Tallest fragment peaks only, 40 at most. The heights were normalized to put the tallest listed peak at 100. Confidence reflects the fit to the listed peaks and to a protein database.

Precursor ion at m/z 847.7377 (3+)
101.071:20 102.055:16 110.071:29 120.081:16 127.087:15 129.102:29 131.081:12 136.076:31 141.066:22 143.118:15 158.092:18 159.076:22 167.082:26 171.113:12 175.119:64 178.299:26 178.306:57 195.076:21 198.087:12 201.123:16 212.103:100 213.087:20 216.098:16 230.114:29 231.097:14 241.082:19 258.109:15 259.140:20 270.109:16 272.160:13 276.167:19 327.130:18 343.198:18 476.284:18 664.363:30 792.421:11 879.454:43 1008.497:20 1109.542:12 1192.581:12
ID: ASALVEEEGTGLQM[Oxidation]TESQSTSITR
Match confidence: 90%
Formula: C102H173N29O44S | Calculated monoisotopic mass: 2540.1912 Da | Error: +0.0 ppm | Intensity explained: 66% | Cleavages seen: 11 of 23 | Protein: Alpha-2-macroglobulin (a2m, S6DEP8) | Position in protein: 314-337 | Protein's organism: Scylla paramamosain | Order taken from the database: A1-S2, V5-M14, S19-T20, S21-I22
Matched peaks: 175.119 is y(1) +R, 276.167 is y(2) +T, 476.284 is y(4) +SI, 664.363 is y(6) +ST, 792.421 is y(7) +Q, 879.454 is y(8) +S, 1008.497 is y(9) +E, 1109.542 is y(10) +T, 159.076 is b(2) +AS, 230.114 is b(3) +A, 343.198 is b(4) +L, 158.092 is y(1)-NH3, 259.140 is y(2)-NH3, 1192.581 is y(11)-CH4SO, 141.066 is b(2)-H2O, 212.103 is b(3)-H2O, 131.081 is a(2), 143.118 is internal GL-CO, 171.113 is internal GL, 198.087 is internal SQ-H2O, 201.123 is internal SI, 213.087 is internal TE-H2O, 216.098 is internal SQ, 231.097 is internal TE, 272.160 is internal SAL, 101.071 is imm Q, 102.055 is imm E

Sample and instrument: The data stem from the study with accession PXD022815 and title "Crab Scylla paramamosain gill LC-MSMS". The sample material stems from Scylla paramamosain. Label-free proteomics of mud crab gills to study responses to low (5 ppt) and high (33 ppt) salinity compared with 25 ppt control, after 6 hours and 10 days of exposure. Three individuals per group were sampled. The sample was digested using trypsin. MS/MS on Orbitrap Fusion Lumos, fragmentation by HCD.